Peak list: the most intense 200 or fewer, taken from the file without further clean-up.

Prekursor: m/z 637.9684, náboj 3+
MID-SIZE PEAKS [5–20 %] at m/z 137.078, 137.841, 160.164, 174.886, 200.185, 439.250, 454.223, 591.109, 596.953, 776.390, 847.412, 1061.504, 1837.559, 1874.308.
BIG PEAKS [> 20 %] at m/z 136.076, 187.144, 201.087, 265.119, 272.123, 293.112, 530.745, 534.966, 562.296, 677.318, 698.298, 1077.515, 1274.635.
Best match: YEAEAATVTEAVN(deam)GDRSK (confidence 0.90)
PTMs: deamidation on N13
Error: -1.3 ppm
Matched intensity: 59%
Residues whose order the peaks leave open: Y1-E2, A3-V8, T9-E10, G14-K18
Assignments:
136.08  Imm-Y
137.08  Imm-Y+i
201.09  int(EA)
265.12  a2
272.12  int(AEA)
293.11  b2
530.75  y10-17^2
562.30  y5
677.32  y6
776.39  y7
847.41  y8
1077.52  y10

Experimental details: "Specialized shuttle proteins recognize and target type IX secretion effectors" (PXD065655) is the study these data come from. Sample source (organism): Flavobacterium johnsoniae. The study asks which PorP/SprF-like shuttle proteins recognize Type B C-terminal domains (CTDs) of type IX secretion substrates in Flavobacterium johnsoniae. Strains producing sfGFP fused to various CTDs, or periplasmic sfGFP as a control, were cross-linked and anti-GFP pull-downs were analysed by label-free quantitative proteomics, with three biological replicates each injected three times. Experimental condition: strain: CJ1827 (streptomycin-resistant derivative of ATCC 17061); material: cell lysate; medium: Casitone Yeast Extract (CYE); extract: anti-GFP co-immunoprecipitation after DSSO cross-linking. Proteolytic enzyme: trypsin. The spectra were recorded on Q Exactive Plus. Note that fragments of known charge are reported as if singly charged.